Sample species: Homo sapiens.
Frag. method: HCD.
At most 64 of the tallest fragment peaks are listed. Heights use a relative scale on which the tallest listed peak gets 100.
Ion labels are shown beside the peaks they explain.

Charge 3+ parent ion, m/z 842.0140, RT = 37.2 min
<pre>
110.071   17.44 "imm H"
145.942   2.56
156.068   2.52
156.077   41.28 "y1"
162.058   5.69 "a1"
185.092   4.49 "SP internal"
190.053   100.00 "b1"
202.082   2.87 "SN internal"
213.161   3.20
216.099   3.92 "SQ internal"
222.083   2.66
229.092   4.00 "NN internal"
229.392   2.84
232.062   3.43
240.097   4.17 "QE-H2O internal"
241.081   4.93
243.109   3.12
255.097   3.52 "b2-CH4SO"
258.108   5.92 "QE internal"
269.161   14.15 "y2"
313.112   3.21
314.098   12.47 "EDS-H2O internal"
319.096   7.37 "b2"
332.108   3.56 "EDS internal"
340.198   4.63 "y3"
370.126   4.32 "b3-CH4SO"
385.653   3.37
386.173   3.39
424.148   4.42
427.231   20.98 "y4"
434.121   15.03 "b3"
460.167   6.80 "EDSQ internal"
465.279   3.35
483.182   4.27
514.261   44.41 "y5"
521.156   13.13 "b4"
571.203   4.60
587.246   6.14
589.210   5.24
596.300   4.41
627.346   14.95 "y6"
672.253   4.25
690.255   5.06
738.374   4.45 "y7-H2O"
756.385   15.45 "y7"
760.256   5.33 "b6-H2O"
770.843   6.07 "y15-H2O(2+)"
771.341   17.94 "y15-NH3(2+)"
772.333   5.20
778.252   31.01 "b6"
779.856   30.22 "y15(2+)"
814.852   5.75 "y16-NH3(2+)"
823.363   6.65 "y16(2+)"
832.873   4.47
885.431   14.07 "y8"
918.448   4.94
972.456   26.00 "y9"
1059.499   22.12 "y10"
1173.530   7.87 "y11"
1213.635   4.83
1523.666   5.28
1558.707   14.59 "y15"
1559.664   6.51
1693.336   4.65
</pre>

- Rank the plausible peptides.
  [Acetyl]-M[Oxidation]EDSQETSPSSNNSSEELSSALH
How sure: near certain, 99%

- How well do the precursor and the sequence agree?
  Calculated m/z 842.0136 implies an error of +0.4 ppm.

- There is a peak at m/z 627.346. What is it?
  Peak at m/z 627.346, assigned y6: the last 6 residues (LSSALH), charge 1+.

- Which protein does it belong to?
  N-terminal EF-hand calcium-binding protein 1 (NECAB1, Q8N987), residues 1 to 23.

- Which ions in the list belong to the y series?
  y1, y2, y3, y4, y5, y6, y7, y8, y9, y10, y11, y15 and y16.